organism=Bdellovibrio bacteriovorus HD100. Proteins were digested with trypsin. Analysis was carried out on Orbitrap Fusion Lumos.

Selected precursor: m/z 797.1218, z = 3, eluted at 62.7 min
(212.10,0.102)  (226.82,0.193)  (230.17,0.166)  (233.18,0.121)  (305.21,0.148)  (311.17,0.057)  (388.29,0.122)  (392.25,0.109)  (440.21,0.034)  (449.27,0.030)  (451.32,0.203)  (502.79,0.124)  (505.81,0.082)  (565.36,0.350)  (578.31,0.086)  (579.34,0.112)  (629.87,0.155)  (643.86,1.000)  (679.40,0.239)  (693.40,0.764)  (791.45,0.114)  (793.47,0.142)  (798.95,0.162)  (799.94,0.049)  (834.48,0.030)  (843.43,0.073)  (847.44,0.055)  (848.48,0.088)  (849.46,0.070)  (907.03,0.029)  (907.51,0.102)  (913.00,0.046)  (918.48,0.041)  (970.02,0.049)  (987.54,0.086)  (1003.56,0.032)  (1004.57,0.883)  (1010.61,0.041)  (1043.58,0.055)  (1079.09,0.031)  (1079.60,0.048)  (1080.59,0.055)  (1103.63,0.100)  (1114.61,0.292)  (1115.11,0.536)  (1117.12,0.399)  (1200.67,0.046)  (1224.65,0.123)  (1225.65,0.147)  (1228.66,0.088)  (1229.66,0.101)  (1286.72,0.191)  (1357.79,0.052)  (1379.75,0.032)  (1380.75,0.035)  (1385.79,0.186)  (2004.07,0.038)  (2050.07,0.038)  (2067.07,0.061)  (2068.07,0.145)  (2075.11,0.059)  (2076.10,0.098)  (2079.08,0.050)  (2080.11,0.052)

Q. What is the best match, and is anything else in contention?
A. (+304.21)-SGEK(+304.21)FEVPNVENK(+304.21) - 99%

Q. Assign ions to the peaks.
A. 643.86 -> b6++; 1004.57 -> y6; 693.40 -> b7++; 565.36 -> y2; 451.32 -> y1; 1286.72 -> b6; 1385.79 -> b7; 798.95 -> b9++; 305.21 -> whole tag; 793.47 -> y4; 502.79 -> y6++; 791.45 -> prec-NH3+++; 579.34 -> b5++; 392.25 -> b1; 907.51 -> y5; 212.10 -> internal PN; 1103.63 -> y7; 848.48 -> b10++; 578.31 -> b3; 987.54 -> y6-NH3; 505.81 -> b4++; 311.17 -> internal VPN; 1357.79 -> a7; 970.02 -> b12++; 913.00 -> b11++; 1010.61 -> b4; 1380.75 -> y9 isotope; 440.21 -> internal EVPN; 1379.75 -> y9; 449.27 -> b2

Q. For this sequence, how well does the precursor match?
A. Using the theoretical m/z of 797.1230, one obtains an error of -1.5 ppm.

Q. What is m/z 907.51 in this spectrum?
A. The ion y5 accounts for m/z 907.51: the last 5 residues (NVENK), charge 1+.